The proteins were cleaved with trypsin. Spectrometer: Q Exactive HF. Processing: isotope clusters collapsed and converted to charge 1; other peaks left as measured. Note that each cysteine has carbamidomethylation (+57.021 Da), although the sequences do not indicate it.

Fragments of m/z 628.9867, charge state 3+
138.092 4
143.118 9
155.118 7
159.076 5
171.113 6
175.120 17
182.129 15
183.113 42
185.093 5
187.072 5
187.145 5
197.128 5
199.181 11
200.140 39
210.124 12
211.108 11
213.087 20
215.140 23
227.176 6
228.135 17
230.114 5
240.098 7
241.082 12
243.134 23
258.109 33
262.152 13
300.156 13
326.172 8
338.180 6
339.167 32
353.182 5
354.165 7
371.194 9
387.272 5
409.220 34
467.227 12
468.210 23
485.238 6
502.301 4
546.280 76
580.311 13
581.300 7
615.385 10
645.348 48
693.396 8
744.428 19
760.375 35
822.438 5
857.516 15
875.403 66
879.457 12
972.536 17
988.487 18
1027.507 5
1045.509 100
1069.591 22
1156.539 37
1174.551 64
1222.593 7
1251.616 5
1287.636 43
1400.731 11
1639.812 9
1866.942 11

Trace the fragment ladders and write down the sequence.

Since the precursor at m/z 628.9867 has charge 3+, its neutral mass is 1883.938 Da.

y-ion series, C-terminus onward, starting at 19.018 (water plus a proton):
y1 175.120: +156.102 = R
y2 262.152: +87.032 = S
y3 409.220: +147.068 = F
y4 546.280: +137.060 = H
y5 645.348: +99.068 = V
y6 760.375: +115.027 = D
y7 875.403: +115.028 = D
y8 988.487: +113.084 = L/I
y9 1045.509: +57.022 = G
y10 1174.551: +129.042 = E
y11 1287.636: +113.085 = L/I
y12 1400.731: +113.095 = L/I
Gap between the last y ion and the whole peptide (MH+): 484.21 = an open gap

Beginning at a proton (1.007), read the b ions from the N-terminus:
b2 228.135: +227.128 = a gap, perhaps A + R, or L/I + N, or Q + V
b4 485.238: +257.103 = a gap, perhaps A + W, or C(+57.02) + P, or E + Q

Result: [227.128][257.103]LLEGLDDVHFSR, incomplete where a mass is shown. L = Leu or Ile.

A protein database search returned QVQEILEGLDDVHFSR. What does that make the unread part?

- QV: calculated 227.127, observed 227.128
- QE: calculated 257.101, observed 257.103
Whole peptide: calculated 1883.938 Da, measured 1883.938.

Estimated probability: 99%
Labelled peaks: 175.12 is y1 | 262.15 is y2 | 409.22 is y3 | 546.28 is y4 | 645.35 is y5 | 760.38 is y6 | 875.40 is y7 | 988.49 is y8 | 1045.51 is y9 | 1174.55 is y10 | 1287.64 is y11 | 1400.73 is y12 | 228.14 is b2 | 485.24 is b4 | 1027.51 is y9-H2O | 1156.54 is y10-H2O | 1639.81 is y14-H2O | 210.12 is b2-H2O | 211.11 is b2-NH3 | 338.18 is b3-H2O | 339.17 is b3-NH3 | 467.23 is b4-H2O | 468.21 is b4-NH3 | 580.31 is b5-H2O | 581.30 is b5-NH3 | 693.40 is b6-H2O | 822.44 is b7-H2O | 879.46 is b8-H2O | 1222.59 is b11-H2O | 200.14 is a2 | 143.12 is int(GL-CO) | 159.08 is int(EG-CO) | 171.11 is int(GL) | 187.07 is int(EG) | 199.18 is int(IL-CO) | 215.14 is int(EI-CO) | 227.18 is int(IL) | 230.11 is int(QE-CO) | 240.10 is int(QE-H2O) | 243.13 is int(EI) | 258.11 is int(QE) | 300.16 is int(LEG) | 353.18 is int(QEI-H2O) | 371.19 is int(QEI)